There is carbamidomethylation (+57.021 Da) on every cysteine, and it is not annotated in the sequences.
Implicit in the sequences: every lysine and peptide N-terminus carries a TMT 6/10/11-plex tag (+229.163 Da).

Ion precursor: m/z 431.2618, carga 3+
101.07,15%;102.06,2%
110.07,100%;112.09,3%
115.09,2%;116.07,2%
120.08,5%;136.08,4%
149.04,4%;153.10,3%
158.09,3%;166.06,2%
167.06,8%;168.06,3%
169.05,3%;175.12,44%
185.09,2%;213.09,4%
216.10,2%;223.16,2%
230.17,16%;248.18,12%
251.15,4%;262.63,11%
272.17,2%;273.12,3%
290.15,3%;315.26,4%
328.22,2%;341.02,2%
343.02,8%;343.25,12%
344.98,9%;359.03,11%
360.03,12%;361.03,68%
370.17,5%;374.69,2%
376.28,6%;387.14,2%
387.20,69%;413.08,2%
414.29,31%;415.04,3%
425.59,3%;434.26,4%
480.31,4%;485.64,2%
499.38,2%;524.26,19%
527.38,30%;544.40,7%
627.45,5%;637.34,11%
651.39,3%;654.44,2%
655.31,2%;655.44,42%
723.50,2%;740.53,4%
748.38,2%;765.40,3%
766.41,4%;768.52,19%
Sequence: LALQLHPDR
Match confidence: 99%
Molecular formula: C55[13C]4H99N16[15N]O15
Calculated monoisotopic mass: 1290.7611 Da
Error: +1.9 ppm
Share of listed intensity explained: 69%
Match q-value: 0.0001
Organism: Rattus norvegicus
Neutral mass: 1290.764 Da
Order not fixed by the main ion series: none
Labelled peaks: y1 = 175.12, y2 = 290.15, y3 = 387.20, y4 = 524.26, y4++ = 262.63, y5 = 637.34, y6 = 765.40, b1 = 343.25, b2 = 414.29, b3 = 527.38, b4 = 655.44, b5 = 768.52, y1-NH3 = 158.09, y2-NH3 = 273.12, y3-NH3 = 370.17, y6-NH3 = 748.38, y6-NH3++ = 374.69, a1 = 315.26, a3 = 499.38, a5 = 740.53, precursor-NH3+++ = 425.59, PD-CO internal = 185.09, PD internal = 213.09, LH-CO internal = 223.16, LH internal = 251.15, immonium Q = 101.07, immonium H = 110.07, immonium R-NH3 = 112.09, intact tag = 230.17

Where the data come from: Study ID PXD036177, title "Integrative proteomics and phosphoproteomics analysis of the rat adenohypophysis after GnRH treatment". The sample was taken from Rattus norvegicus. Sample conditions: material: adenohypophysis; multiplexed conditions: negative control and GnRH (gonadorelin) treated. Enzyme used for proteolysis: trypsin. Peptides were fragmented with HCD and the spectra were recorded on Q Exactive HF.